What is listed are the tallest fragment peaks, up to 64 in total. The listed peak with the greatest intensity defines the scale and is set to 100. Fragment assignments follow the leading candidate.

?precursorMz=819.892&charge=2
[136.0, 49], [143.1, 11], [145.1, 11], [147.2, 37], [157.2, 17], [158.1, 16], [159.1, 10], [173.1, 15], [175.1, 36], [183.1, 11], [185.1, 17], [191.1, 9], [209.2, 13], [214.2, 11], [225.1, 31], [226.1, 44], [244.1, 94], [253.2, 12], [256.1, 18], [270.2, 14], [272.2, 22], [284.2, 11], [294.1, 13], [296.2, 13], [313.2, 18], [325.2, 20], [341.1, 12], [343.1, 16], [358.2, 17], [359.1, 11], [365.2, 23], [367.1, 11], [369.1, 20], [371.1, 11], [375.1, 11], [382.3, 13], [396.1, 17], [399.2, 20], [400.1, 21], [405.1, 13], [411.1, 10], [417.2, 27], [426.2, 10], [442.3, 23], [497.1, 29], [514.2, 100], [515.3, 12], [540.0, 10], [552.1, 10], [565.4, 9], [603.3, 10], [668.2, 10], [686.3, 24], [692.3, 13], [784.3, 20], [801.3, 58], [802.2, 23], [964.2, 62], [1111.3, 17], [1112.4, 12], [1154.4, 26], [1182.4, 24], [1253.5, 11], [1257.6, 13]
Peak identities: 147.2 = y1, 244.1 = y2, 358.2 = y3, 270.2 = b2, 399.2 = b3, 514.2 = b4, 686.3 = b6, 801.3 = b7, 964.2 = b8, 1111.3 = b9, 1182.4 = b10, 226.1 = y2-H2O, 341.1 = y3-NH3, 497.1 = b4-NH3, 668.2 = b6-H2O, 784.3 = b7-NH3, 371.1 = a3, 1253.5 = a11, 136.0 = imm(Y), 515.3 = b4 M+1, 802.2 = b7 M+1, 1112.4 = b9 M+1
Proposed sequence: RLEN(deam)GDDYFAVNPK (almost certain, 98%)
Modified residues: deamidation on N4 | Chemical formula: C72H107N19O25 | Theoretical neutral mass: 1637.7686 Da | Share of listed intensity explained: 52% | Bonds covered: 11 of 13 | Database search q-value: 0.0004 | Protein match: Glutathione S-transferase GstA (gstA, P0A9D3) | Precursor neutral mass: 1637.769 Da | Order not shown by the fragments: R1-L2, G5-D6

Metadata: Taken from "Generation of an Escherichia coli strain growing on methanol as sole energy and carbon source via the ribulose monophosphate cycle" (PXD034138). Sample: Escherichia coli. Conditions of this sample: material: cells. The sample was digested using trypsin. The peptides were measured on Orbitrap Fusion Lumos. Fragment tolerance: 0.5 m/z.